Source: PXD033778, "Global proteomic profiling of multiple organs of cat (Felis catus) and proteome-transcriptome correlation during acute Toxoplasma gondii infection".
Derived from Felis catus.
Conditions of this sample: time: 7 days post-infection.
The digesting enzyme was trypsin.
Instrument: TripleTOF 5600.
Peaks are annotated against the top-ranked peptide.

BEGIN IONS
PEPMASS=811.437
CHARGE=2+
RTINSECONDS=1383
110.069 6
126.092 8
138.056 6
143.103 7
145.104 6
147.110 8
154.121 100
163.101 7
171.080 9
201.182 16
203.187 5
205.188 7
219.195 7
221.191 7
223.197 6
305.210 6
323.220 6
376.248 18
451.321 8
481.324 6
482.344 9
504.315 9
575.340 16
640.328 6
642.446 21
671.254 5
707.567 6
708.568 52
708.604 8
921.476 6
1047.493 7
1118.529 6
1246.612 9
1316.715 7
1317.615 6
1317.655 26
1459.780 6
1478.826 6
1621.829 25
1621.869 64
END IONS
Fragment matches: cleaved tag = 305.21; b1 = 376.25; y1 = 451.32; b2 = 504.32; b3 = 575.34; y7 = 1246.61
ID: [iTRAQ8plex]-AQAWC[Carbamidomethyl]YSK[iTRAQ8plex] (0.90)
Intensity explained: 12% | Bonds covered: 4 of 7 | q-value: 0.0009